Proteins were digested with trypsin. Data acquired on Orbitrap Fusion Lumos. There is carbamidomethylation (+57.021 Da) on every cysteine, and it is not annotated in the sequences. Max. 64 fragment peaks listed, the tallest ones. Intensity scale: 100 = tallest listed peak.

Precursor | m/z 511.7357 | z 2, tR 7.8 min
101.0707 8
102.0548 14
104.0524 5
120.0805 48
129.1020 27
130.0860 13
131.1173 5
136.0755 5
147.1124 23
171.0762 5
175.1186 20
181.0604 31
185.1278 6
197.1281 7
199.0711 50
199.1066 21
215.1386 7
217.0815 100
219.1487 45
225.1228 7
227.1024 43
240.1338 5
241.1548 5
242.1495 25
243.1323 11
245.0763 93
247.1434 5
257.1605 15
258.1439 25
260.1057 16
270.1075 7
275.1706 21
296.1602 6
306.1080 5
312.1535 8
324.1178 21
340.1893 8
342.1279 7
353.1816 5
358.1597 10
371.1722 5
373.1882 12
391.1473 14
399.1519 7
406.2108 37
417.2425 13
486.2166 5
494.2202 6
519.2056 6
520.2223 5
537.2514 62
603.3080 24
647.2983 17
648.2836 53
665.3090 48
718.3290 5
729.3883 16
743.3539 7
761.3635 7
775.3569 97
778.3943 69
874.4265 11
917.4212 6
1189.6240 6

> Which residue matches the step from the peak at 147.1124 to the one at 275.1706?
The spacing of 128.0582 matches glutamine (Q), whose residue mass is 128.0586.

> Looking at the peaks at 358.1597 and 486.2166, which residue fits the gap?
The match is glutamine (Q): gap 128.0569, residue mass 128.0586.

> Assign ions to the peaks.
101.0707 [Imm-Q] | 102.0548 [Imm-E] | 104.0524 [Imm-M] | 129.1020 [y(1)-H2O] | 130.0860 [y(1)-NH3] | 147.1124 [y(1)] | 215.1386 [internal EL-CO] | 217.0815 [a(2)] | 225.1228 [internal EL-H2O] | 242.1495 [internal LQ] | 243.1323 [internal EL] | 245.0763 [b(2)] | 257.1605 [y(2)-H2O] | 258.1439 [y(2)-NH3] | 260.1057 [internal QM] | 275.1706 [y(2)] | 358.1597 [b(3)] | 373.1882 [internal LQM] | 391.1473 [internal QMM] | 406.2108 [y(3)] | 486.2166 [b(4)] | 519.2056 [internal QMMQ] | 520.2223 [y(4)-NH3] | 537.2514 [y(4)] | 648.2836 [y(5)-NH3] | 665.3090 [y(5)] | 761.3635 [y(6)-NH3] | 778.3943 [y(6)]

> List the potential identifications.
#1 DELQMMQK	0.99